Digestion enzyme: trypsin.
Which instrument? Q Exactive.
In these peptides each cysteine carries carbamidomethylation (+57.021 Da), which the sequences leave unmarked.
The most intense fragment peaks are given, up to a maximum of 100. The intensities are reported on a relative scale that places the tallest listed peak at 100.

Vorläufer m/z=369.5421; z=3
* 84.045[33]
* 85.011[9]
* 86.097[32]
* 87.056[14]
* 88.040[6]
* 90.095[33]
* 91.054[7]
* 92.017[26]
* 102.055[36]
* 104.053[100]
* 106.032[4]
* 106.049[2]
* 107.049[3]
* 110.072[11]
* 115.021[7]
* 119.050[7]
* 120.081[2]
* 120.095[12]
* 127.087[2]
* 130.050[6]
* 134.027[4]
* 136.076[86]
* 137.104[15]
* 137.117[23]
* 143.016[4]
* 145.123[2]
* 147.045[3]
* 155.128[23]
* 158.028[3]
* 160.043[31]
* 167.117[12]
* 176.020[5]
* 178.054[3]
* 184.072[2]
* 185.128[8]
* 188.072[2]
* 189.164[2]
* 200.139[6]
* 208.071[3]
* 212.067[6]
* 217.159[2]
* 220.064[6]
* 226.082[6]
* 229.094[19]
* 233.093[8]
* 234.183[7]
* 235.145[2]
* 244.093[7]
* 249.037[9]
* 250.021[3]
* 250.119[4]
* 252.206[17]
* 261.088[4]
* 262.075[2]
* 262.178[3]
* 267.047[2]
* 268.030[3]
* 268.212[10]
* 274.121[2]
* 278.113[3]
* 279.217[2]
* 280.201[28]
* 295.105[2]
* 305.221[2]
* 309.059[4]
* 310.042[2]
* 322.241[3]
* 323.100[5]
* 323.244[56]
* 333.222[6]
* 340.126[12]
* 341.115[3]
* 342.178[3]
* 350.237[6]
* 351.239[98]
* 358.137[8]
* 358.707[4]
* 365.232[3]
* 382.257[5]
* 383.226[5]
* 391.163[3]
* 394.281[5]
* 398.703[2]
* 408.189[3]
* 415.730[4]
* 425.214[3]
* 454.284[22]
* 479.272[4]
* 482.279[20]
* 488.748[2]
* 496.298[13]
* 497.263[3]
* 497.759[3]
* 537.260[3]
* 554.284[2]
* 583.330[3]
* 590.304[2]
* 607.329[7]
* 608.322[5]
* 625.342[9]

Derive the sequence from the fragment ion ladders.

The precursor m/z of 369.5421 at charge 3+ translates to a neutral mass of 1105.604 Da.

For the y series, read from the C-terminus and start from water plus a proton (19.018):
y1 155.128: +136.110 = K(+8.01)
y2 268.212: +113.084 = L/I
y3 382.257: +114.045 = N
y4 496.298: +114.041 = N
y5 625.342: +129.044 = E
From the end of the y ladder to the whole peptide (MH+): 481.27 = a stretch of undetermined residues

In the b series, reading runs from the N-terminus and begins at a proton (1.007):
b? 280.201: +279.194 = a stretch of undetermined residues
b? 351.239: +71.038 = A
b? 482.279: +131.040 = M

Putting the steps together: {279.194}AMENNLK(+8). This is not a full sequence. L stands for leucine or isoleucine, which have the same mass.

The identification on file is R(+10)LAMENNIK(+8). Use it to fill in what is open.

279.194 Da is R(+10)L, whose residues add up to 279.193.
Total: 1105.603 Da calculated, 1105.604 Da from the precursor.

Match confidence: 0.99
Peak labels: {"155.128": "y1 +K(+8)", "268.212": "y2 +I", "382.257": "y3 +N", "496.298": "y4 +N", "625.342": "y5 +E", "280.201": "b2 +R(+10)L", "351.239": "b3 +A", "482.279": "b4 +M", "137.117": "y1-H2O", "365.232": "y3-NH3", "479.272": "y4-NH3", "607.329": "y5-H2O", "167.117": "b3-H2O++", "252.206": "a2", "323.244": "a3", "454.284": "a4", "185.128": "internal LA", "226.082": "internal EN-H2O", "229.094": "internal NN", "244.093": "internal EN", "261.088": "internal ME", "340.126": "internal ENN-H2O", "342.178": "internal NNI", "358.137": "internal ENN", "84.045": "immonium E-H2O", "86.097": "immonium L/I", "87.056": "immonium N", "102.055": "immonium E", "104.053": "immonium M"}